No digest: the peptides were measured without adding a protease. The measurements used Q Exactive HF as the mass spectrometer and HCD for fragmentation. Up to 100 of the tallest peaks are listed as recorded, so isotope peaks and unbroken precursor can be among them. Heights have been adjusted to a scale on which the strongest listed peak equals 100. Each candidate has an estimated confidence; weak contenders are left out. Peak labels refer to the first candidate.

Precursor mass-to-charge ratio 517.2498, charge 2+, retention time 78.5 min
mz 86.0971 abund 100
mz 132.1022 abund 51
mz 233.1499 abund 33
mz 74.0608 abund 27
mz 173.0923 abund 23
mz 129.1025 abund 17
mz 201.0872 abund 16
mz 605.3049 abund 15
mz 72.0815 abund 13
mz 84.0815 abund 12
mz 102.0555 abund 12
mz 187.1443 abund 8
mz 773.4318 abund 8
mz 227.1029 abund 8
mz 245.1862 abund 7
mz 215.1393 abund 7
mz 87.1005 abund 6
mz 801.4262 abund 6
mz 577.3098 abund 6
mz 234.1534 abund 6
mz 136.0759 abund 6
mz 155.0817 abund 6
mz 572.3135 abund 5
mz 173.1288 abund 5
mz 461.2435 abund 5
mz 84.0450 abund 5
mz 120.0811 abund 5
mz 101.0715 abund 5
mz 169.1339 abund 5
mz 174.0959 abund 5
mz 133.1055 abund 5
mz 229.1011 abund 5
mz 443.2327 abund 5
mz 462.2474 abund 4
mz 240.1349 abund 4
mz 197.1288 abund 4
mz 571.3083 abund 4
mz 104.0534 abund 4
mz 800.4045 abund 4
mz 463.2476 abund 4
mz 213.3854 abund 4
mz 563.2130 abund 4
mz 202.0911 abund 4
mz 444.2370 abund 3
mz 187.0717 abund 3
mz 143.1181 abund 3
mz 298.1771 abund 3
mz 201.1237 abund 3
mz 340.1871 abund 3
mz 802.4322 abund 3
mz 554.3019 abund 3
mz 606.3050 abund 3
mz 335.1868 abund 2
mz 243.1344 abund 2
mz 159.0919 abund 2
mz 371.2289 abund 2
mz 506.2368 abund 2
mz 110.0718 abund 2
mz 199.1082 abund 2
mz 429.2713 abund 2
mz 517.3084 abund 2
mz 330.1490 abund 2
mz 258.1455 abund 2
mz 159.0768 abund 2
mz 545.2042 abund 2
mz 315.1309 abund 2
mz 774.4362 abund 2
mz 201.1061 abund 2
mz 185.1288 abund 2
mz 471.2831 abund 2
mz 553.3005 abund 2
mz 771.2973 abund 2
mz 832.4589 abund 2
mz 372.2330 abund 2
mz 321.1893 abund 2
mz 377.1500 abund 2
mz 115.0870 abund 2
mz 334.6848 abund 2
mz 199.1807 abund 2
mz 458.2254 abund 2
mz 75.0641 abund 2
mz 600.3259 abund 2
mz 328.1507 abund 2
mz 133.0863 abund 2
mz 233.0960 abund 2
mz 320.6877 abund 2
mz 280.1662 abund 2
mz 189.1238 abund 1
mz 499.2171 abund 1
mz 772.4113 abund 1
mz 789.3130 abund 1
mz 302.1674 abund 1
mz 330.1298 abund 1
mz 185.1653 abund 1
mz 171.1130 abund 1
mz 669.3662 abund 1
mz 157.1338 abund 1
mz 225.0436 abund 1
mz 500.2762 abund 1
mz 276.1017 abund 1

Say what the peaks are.
* 86.0971 = imm. L/I
* 132.1022 = y1
* 74.0608 = imm. T
* 102.0555 = imm. E
* 245.1862 = y2
* 87.1005 = imm. L/I+i
* 84.0450 = imm. E-H2O
* 101.0715 = imm. Q
* 133.1055 = y1+i
* 104.0534 = imm. M
* 563.2130 = b5
* 187.0717 = b2
* 340.1871 = PEL internal
* 159.0768 = a2
* 545.2042 = b5-H2O
* 315.1309 = b3
* 471.2831 = y4
* 771.2973 = b7-H2O
* 377.1500 = QM[Oxidation]T internal
* 75.0641 = imm. T+i
* 328.1507 = TPE internal
* 499.2171 = b5-CH4SO
* 789.3130 = b7

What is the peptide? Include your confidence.
GEQM[Oxidation]TPELL
Chance of being right: 0.99
Apparently also in the isolation window: AEEKLPMTL [z=2] - b2 201.0872, y2 233.1499, b3 330.1298, b4 458.2254, y4 461.2435, b5 571.3083